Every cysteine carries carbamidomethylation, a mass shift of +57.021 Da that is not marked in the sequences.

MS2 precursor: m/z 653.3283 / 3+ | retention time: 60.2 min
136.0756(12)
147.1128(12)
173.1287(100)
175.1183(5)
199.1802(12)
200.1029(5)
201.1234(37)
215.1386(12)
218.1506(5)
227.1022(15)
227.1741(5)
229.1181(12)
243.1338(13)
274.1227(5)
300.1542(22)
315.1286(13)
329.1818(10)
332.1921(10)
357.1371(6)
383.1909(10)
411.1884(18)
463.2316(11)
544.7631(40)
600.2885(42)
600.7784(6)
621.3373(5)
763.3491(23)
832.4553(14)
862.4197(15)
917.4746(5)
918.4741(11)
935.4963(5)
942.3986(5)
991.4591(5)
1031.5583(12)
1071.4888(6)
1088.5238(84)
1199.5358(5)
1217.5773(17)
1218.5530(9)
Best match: SLQADLLEPEVYHMNAK 99%
PTMs: none | Elemental formula: C86H136N22O28S | Calculated monoisotopic mass: 1956.9615 Da | Error: +0.8 ppm | Share of listed intensity explained: 85% | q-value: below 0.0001 | From protein: SD01848p (CPT2, Q8MQY1) | Position in protein: 190-206 | Taxon: Drosophila melanogaster | Observed mass: 1956.963 Da | Order not shown by the fragments: S1-L2, A4-L7
Fragment assignments:
* 136.0756 = imm(Y)
* 147.1128 = y1
* 173.1287 = a2
* 199.1802 = internal LL-CO
* 200.1029 = internal QA
* 201.1234 = b2
* 215.1386 = internal LE-CO
* 218.1506 = y2
* 227.1022 = internal EP
* 227.1741 = internal LL
* 229.1181 = internal DL
* 243.1338 = internal LE
* 300.1542 = internal ADL
* 315.1286 = internal QAD
* 329.1818 = b3
* 332.1921 = y3
* 383.1909 = b4-NH3
* 463.2316 = y4
* 544.7631 = y9^2
* 600.2885 = y5
* 600.7784 = y10-NH3^2
* 763.3491 = y6
* 862.4197 = y7
* 991.4591 = y8
* 1071.4888 = y9-NH3
* 1088.5238 = y9
* 1199.5358 = y10-H2O
* 1217.5773 = y10

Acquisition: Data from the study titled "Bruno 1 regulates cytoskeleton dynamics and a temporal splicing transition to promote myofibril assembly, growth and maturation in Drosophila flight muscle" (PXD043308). Material from Drosophila melanogaster was analysed. Conditions of this sample: material: flight muscle. The proteins underwent trypsin digestion. The peptide ions were fragmented by HCD; the mass spectrometer was Q Exactive HF.